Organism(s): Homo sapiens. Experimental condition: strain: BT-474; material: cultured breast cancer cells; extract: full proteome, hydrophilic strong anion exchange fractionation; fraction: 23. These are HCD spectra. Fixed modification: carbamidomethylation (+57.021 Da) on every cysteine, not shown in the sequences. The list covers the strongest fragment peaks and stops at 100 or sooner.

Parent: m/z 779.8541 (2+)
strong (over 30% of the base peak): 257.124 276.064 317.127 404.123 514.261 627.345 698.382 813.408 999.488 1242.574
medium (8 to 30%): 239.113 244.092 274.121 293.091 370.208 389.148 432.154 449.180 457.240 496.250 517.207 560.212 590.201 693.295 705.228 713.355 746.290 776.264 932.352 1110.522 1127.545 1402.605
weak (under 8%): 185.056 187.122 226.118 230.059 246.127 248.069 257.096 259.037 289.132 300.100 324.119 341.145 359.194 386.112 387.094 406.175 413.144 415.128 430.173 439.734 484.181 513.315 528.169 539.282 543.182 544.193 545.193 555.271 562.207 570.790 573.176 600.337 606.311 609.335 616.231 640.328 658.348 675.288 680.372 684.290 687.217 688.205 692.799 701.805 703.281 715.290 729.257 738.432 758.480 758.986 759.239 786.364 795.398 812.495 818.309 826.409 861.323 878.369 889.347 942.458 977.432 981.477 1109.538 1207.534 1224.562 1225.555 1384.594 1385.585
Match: (carb)-ICDQWDALGSLTH - 99%
Theoretical neutral mass: 1557.6882 Da | Error: +3.5 ppm | Neutral mass: 1557.694 Da
Explained peaks: 239.113 y2-H2O, 244.092 internal DQ, 248.069 internal CD-CO, 257.124 y2, 276.064 internal CD, 289.132 a2, 317.127 b2, 359.194 internal GSLT, 370.208 y3, 404.123 internal CDQ, 430.173 internal DQW, 432.154 b3, 457.240 y4, 496.250 y5-H2O, 514.261 y5, 543.182 b4-NH3, 555.271 y10-H2O^2+, 560.212 b4, 590.201 internal CDQW, 609.335 y6-H2O, 627.345 y6, 680.372 y7-H2O, 692.799 y12-H2O^2+, 693.295 y12-NH3^2+, 698.382 y7, 701.805 y12^2+, 746.290 b5, 795.398 y8-H2O, 813.408 y8, 861.323 b6, 932.352 b7, 981.477 y9-H2O, 999.488 y9, 1109.538 y10-H2O, 1110.522 y10-NH3, 1127.545 y10, 1224.562 y11-H2O, 1225.555 y11-NH3, 1242.574 y11, 1384.594 y12-H2O, 1385.585 y12-NH3, 1402.605 y12